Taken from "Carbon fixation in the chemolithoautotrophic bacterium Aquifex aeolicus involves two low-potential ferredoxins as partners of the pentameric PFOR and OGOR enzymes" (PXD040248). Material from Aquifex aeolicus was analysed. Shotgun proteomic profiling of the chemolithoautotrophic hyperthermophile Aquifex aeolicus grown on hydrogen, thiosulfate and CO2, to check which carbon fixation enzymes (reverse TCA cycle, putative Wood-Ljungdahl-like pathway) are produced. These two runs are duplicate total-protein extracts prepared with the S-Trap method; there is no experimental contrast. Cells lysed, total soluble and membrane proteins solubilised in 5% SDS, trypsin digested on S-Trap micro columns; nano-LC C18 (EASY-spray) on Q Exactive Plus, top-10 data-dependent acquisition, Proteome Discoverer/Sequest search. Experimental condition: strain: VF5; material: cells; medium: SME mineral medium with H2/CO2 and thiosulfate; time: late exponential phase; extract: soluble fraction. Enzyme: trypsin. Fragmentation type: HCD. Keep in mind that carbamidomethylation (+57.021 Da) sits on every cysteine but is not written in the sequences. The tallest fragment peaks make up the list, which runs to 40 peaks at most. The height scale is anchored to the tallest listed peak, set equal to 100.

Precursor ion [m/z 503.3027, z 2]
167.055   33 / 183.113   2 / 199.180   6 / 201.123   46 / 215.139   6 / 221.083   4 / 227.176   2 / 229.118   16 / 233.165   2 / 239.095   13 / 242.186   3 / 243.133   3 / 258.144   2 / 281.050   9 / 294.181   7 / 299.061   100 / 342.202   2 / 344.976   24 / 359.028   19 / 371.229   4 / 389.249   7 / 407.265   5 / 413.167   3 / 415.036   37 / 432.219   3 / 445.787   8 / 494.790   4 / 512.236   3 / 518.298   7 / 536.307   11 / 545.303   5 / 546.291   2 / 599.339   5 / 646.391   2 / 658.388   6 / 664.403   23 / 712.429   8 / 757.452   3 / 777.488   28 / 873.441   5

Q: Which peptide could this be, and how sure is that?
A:
- DLLKELFK - very strong

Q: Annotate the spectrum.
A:
201.123: a2+
229.118: b2+
294.181: y2+
342.202: b3+
371.229: int. LKE
389.249: y6++
407.265: y3+
445.787: y7++
494.790: precursor-NH3++
518.298: y4-H2O+
536.307: y4+
599.339: b5+
646.391: y5-H2O+
664.403: y5+
712.429: b6+
777.488: y6+
Probably mixed in: EIPDAEVVLIEQR [z=3] - b2+ 243.133, y3+ 432.219, y4+ 545.303, y5+ 658.388, y6+ 757.452